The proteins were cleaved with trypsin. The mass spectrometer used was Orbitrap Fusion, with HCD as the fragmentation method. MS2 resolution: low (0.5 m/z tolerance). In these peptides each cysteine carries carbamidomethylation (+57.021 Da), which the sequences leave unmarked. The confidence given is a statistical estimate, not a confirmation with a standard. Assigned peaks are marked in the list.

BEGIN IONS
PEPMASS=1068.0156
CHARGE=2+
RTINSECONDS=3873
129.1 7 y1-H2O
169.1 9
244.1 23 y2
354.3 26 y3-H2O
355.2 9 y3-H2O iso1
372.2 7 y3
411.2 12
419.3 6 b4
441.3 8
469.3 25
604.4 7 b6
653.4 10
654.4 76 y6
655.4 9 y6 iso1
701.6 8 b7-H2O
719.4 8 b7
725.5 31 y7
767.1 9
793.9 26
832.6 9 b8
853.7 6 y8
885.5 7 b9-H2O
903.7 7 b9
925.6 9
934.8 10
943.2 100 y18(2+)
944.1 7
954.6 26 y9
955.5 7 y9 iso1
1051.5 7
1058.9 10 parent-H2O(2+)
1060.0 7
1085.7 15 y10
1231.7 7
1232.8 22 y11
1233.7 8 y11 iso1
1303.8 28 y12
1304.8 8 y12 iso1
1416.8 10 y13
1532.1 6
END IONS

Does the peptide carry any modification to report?
No, none.

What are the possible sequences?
{"YSPAGQDIAFMTQAPGQQPK": "99%"}

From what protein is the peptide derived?
Tol-Pal system protein TolB (tolB, A0AAX3WHL1), residues 218 to 237.

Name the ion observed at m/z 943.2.
The signal at m/z 943.2 is annotated y18(2+): the last 18 residues (PAGQDIAFMTQAPGQQPK), charge 2+.